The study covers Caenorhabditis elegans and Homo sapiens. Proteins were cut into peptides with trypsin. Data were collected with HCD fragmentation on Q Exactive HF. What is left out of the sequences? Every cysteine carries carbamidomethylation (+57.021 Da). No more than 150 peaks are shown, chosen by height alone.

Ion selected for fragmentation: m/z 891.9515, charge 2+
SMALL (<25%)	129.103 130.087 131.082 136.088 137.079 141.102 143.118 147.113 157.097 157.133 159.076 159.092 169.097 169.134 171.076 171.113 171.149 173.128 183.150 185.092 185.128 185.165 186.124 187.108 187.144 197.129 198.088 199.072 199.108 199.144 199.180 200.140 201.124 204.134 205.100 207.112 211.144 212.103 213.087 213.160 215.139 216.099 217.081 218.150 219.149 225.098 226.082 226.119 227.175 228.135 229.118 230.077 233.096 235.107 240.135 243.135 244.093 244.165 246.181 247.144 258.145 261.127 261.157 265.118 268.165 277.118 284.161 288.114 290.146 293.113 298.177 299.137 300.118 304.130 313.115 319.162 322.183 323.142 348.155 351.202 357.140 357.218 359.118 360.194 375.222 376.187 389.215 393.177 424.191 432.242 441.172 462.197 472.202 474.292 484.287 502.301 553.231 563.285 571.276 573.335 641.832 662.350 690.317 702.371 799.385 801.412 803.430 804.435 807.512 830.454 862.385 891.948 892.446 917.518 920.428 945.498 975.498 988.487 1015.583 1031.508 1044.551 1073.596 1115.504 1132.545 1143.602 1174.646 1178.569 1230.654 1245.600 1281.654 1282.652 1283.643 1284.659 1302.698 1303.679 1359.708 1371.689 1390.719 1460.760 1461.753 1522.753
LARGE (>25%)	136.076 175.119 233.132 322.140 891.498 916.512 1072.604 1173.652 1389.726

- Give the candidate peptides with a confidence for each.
  M(+15.99)LYESVVDNELVEVK
P(correct): 99%

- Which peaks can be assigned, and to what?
  147.113 y1 | 246.181 y2 | 375.222 y3 | 474.292 y4 | 830.454 y7 | 945.498 y8 | 1044.551 y9 | 1230.654 y11 | 1359.708 y12 | 1522.753 y13 | 261.127 b2 | 424.191 b3 | 553.231 b4 | 129.103 y1-H2O | 130.087 y1-NH3 | 357.218 y3-H2O | 197.129 b2-CH4SO | 360.194 b3-CH4SO | 1245.600 b11-CH4SO | 233.132 a2 | 891.948 prec++ | 359.118 internal-DNE | 472.202 internal-DNEL | 136.076 imm(Y) | 137.079 imm(Y) 13C

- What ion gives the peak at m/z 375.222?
  The ion at m/z 375.222 is y3, corresponding to the last 3 residues (EVK), charge 1+.

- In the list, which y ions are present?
  y1, y2, y3, y4, y7, y8, y9, y11, y12 and y13.

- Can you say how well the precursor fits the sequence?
  With a calculated m/z of 891.9451, the error comes to +7.1 ppm.

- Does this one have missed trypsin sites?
  None were missed.